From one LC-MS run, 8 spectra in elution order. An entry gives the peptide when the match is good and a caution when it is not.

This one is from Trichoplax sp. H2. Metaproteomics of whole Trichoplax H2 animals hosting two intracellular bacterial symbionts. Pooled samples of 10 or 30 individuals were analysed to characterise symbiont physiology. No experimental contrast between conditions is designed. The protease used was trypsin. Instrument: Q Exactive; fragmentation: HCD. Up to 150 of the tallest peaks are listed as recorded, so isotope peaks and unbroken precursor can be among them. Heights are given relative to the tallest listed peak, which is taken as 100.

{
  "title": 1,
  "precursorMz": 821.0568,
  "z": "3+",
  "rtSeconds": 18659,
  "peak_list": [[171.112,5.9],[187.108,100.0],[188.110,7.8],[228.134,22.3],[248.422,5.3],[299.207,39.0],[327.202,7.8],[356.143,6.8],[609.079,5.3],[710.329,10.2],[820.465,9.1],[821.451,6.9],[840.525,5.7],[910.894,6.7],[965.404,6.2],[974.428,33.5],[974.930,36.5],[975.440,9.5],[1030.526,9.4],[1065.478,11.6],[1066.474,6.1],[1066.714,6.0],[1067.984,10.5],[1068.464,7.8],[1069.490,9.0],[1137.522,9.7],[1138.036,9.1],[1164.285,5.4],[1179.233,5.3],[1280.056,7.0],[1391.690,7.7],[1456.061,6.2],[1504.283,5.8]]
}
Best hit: SVLNVQTSFEKEEVDAYDGSDK picked at isotope +1 (60%)
Identified fragments: b2 (187.11) | b2 iso1 (188.11) | internal-LN (228.13) | internal-VLN (327.20) | y17-H2O++ (965.40) | y17++ (974.43) | y17++ iso1 (974.93) | y17++ iso2 (975.44) | y20++ (1137.52)

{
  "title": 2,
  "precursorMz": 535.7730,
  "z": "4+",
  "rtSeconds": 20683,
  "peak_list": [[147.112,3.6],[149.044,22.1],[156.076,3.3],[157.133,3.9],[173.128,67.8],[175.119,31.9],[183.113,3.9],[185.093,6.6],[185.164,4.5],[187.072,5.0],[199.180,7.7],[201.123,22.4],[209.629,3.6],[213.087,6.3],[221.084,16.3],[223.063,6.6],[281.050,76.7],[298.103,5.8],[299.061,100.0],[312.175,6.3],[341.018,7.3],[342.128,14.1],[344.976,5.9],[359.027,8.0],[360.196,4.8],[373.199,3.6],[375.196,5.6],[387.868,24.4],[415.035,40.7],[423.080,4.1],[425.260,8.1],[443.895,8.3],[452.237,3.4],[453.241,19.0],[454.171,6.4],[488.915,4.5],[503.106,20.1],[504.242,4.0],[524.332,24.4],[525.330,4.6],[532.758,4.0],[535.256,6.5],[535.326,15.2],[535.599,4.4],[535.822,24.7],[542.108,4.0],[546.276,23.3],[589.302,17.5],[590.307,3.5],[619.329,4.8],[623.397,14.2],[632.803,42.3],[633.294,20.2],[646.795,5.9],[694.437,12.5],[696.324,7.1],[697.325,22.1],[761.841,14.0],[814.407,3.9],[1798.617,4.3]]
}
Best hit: TVQGEGDSKPTDETAVVLHR picked at isotope +1 (90%)
Identified fragments: a2 (173.13) | y1 (175.12) | b2-H2O (183.11) | b2 (201.12) | y2 (312.18) | y3 (425.26) | y4 (524.33) | y4 iso1 (525.33) | y11++ (619.33) | y5 (623.40) | y6 (694.44)

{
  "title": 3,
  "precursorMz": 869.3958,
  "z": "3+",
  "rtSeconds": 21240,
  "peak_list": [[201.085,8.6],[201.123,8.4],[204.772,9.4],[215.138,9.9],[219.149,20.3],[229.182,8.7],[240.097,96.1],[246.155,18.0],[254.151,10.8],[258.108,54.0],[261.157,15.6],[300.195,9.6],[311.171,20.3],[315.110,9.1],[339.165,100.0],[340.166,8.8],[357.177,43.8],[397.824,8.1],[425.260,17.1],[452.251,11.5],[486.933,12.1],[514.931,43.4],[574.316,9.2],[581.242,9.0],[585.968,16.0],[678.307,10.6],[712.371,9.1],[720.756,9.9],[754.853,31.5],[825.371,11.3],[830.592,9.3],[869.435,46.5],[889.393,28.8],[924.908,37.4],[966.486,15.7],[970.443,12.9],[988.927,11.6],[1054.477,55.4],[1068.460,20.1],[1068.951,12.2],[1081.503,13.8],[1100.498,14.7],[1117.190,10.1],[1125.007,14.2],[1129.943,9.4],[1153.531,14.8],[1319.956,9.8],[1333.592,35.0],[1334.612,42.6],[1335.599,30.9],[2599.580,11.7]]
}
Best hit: EQVLSAEAGGDDVSFEEESAEHIR picked at isotope +2 (90%)
Identified fragments: b2-H2O (240.10) | b2 (258.11) | b3-H2O (339.17) | b3-H2O iso1 (340.17) | b3 (357.18) | y3 (425.26) | b4-H2O (452.25) | y6 (712.37) | y8 (970.44) | y18++ (988.93) | y9-H2O (1081.50) | y11 (1333.59)

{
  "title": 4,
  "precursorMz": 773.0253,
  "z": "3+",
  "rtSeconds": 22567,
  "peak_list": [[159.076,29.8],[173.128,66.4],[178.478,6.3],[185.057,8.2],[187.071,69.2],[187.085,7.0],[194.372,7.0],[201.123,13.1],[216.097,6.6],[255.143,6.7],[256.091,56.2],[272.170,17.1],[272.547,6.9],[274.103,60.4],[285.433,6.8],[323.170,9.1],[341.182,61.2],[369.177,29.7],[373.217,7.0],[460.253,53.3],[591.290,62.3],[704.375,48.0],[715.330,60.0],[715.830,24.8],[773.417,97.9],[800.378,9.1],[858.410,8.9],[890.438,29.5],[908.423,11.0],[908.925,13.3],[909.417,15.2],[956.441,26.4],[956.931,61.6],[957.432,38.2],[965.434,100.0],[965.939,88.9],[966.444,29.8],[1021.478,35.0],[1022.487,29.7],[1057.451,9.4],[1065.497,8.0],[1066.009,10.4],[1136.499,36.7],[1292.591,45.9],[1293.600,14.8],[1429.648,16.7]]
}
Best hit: ADSINTDGLHGVDMGELMSTPR picked at isotope +1 (99%)
Identified fragments: a2 (159.08) | internal-SI-CO (173.13) | b2 (187.07) | internal-SI (201.12) | internal-NT (216.10) | y2-NH3 (255.14) | b3-H2O (256.09) | y2 (272.17) | b3 (274.10) | b4-H2O (369.18) | y3 (373.22) | y4 (460.25) | y5 (591.29) | y6 (704.38) | y13++ (715.33) | y13++ iso1 (715.83) | y15++ (800.38) | y8 (890.44) | y17++ (908.42) | y17++ iso1 (908.93) | y18-H2O++ (956.44) | y18-NH3++ (956.93) | y18-NH3++ iso1 (957.43) | y18++ (965.43) | y18++ iso1 (965.94) | y18++ iso2 (966.44) | y9 (1021.48) | y9 iso1 (1022.49) | y20++ (1065.50) | y10 (1136.50) | y12 (1292.59) | y12 iso1 (1293.60) | y13 (1429.65)

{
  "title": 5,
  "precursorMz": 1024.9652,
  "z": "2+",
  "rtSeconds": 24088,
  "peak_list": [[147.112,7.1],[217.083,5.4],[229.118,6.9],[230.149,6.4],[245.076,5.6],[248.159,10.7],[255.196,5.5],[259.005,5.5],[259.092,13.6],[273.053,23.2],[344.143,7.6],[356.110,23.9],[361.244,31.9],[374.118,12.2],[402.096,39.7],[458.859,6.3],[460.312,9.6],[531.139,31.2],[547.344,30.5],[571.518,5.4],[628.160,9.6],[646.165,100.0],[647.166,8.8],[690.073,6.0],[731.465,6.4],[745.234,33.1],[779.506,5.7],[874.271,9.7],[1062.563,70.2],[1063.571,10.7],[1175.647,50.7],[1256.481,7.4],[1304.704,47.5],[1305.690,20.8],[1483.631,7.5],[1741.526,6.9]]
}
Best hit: C[Pyro-carbamidomethyl]EEEDVEISEDALSVLTK (75%)
Identified fragments: y1 (147.11) | internal-SE (217.08) | internal-VE (229.12) | y2-H2O (230.15) | internal-ED (245.08) | y2 (248.16) | internal-EE (259.09) | b2 (273.05) | internal-EDV (344.14) | internal-EED-H2O (356.11) | y3 (361.24) | internal-EED (374.12) | b3 (402.10) | y4 (460.31) | b4 (531.14) | y5 (547.34) | b5-H2O (628.16) | b5 (646.17) | b5 iso1 (647.17) | y7 (731.47) | b6 (745.23) | b7 (874.27) | y10 (1062.56) | y10 iso1 (1063.57) | y11 (1175.65) | y12 (1304.70)

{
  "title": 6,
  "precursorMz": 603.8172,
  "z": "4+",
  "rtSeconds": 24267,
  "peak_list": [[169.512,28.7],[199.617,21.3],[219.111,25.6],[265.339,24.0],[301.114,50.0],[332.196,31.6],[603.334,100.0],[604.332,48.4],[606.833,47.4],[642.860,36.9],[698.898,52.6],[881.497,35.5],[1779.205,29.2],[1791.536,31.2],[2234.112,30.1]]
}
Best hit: ANDITEEEIIAFIASEVGPHKK picked at isotope +1 (60%)
Identified fragments: internal-AF (219.11) | b3 (301.11) | internal-IAF (332.20) | y11++ (606.83) | y13++ (698.90) | y8 (881.50)

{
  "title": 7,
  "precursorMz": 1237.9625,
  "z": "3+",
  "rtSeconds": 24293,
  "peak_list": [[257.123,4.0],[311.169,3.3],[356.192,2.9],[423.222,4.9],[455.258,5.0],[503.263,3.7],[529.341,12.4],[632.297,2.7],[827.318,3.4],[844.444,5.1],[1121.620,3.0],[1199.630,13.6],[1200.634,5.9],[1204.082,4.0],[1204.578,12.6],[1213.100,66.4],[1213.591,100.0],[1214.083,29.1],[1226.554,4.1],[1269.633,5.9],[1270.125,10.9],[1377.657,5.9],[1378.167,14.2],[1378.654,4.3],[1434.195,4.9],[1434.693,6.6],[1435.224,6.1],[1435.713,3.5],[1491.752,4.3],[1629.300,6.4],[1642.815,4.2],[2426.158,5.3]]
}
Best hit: GAGAVVFEIIDTIPPIDASSDEGEKPSNVTGDIQLR picked at isotope +1 (90%)
Identified fragments: b4 (257.12) | b5 (356.19) | internal-PPID (423.22) | b6 (455.26) | y4 (529.34) | b9 (844.44) | y11 (1199.63) | y11 iso1 (1200.63) | y23-H2O++ (1204.08) | y23-NH3++ (1204.58) | y23++ (1213.10) | y23++ iso1 (1213.59) | y23++ iso2 (1214.08) | y24++ (1269.63) | y24++ iso1 (1270.13) | y26++ (1377.66) | y26++ iso1 (1378.17) | y27++ (1434.20) | y27++ iso1 (1434.69) | y15 (1642.82)

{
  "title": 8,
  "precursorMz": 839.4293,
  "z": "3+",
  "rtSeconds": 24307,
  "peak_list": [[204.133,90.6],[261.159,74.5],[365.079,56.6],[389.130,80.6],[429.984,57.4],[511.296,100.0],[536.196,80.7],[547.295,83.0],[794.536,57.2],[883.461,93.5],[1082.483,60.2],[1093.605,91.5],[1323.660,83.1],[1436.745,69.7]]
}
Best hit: AVFSDADIFLLDDPLSAVDAHVGK picked at isotope +1 (90%)
Identified fragments: y2 (204.13) | internal-IF (261.16) | internal-SDAD (389.13) | y5 (511.30) | y11++ (547.30) | y9 (883.46) | y11 (1093.61) | y13 (1323.66) | y14 (1436.75)